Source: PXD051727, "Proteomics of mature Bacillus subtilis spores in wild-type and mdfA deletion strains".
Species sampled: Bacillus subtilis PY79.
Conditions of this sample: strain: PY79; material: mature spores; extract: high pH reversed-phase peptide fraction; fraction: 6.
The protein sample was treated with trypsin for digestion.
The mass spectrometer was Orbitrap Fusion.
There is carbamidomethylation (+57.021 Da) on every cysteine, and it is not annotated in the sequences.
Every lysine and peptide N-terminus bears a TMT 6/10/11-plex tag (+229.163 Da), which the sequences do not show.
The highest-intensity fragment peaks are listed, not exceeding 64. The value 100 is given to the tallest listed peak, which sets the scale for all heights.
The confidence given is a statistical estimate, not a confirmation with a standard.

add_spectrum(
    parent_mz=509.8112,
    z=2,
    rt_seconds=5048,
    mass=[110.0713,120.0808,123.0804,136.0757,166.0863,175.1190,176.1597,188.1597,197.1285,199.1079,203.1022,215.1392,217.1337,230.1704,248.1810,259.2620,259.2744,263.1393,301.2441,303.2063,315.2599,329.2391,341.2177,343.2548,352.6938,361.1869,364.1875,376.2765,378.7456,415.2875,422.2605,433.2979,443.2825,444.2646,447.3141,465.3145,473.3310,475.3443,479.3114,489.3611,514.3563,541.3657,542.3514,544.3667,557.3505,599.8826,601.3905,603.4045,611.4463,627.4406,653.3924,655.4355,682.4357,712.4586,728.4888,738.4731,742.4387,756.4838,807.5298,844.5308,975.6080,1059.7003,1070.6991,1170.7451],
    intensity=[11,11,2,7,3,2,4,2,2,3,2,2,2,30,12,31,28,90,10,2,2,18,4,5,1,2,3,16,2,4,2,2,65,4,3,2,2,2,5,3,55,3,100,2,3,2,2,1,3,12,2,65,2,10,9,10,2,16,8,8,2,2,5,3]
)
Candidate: VNVLTPF
Probability correct: 0.98
Other contenders: none
Molecular formula: C46[13C]4H80N9[15N]O12; Calculated mass: 1017.6062 Da; Intensity explained: 70%; Bonds covered: 6 of 6; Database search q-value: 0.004; Protein: Ferredoxin--NADP reductase 2 (yumC, O05268); Precursor neutral mass: 1017.608 Da; Specificity: one end was not made by the enzyme; Residues the ladder does not order: none
Peak identities: 166.0863 -> y_1, 263.1393 -> y_2, 364.1875 -> y_3, 329.2391 -> b_1, 443.2825 -> b_2, 542.3514 -> b_3, 655.4355 -> b_4, 756.4838 -> b_5, 738.4731 -> b_5-H2O, 301.2441 -> a_1, 415.2875 -> a_2, 514.3563 -> a_3, 627.4406 -> a_4, 728.4888 -> a_5, 197.1285 -> internal LT-H2O, 199.1079 -> internal TP, 215.1392 -> internal LT, 120.0808 -> imm. F, 230.1704 -> cleaved tag